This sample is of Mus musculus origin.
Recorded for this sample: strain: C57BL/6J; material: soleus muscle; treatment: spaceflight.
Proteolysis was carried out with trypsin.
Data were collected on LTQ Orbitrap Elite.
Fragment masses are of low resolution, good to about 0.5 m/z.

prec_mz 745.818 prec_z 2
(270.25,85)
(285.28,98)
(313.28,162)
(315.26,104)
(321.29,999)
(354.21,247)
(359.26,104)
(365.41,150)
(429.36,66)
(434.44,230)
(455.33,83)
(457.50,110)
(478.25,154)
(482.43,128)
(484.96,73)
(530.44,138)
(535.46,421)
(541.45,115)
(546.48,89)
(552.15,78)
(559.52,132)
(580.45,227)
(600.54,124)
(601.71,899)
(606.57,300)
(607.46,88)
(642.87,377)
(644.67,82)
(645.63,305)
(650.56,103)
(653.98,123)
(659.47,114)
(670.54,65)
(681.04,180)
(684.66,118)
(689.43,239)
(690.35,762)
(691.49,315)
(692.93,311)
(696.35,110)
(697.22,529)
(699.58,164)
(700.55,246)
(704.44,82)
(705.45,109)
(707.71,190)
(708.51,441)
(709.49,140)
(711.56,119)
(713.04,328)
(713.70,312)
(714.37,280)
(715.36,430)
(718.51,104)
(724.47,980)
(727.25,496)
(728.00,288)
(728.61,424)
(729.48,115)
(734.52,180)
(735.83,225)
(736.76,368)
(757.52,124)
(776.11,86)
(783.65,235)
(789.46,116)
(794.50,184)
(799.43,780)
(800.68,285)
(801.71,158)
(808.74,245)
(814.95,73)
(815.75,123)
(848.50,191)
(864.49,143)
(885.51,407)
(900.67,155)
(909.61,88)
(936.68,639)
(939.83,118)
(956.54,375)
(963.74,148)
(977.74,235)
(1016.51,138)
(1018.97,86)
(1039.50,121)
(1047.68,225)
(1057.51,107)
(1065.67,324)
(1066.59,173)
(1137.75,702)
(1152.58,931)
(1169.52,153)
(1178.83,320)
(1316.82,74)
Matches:
#1 (carb)-YM(ox)C(cam)ENQATISSK, 0.90
Modifications: carbamylation on the N-terminus, oxidation on M2 and carbamidomethylation on C3 | Chemical formula: C59H95N17O24S2 | Intensity explained: 28% | Bond coverage: 9 of 11 | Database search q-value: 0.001 | Residues the ladder does not order: S10-K12
Peaks accounted for: 321.29: y(3); 434.44: y(4); 535.46: y(5); 606.57: y(6); 734.52: y(7); 848.50: y(8); 977.74: y(9); 1137.75: y(10); 642.87: y(11)(2+); 354.21: b(2); 757.52: b(5); 885.51: b(6); 956.54: b(7); 1057.51: b(8); 1039.50: b(8)-18; 1152.58: b(9)-18; 1316.82: a(11); 736.76: precursor-18(2+); 607.46: y(6)+i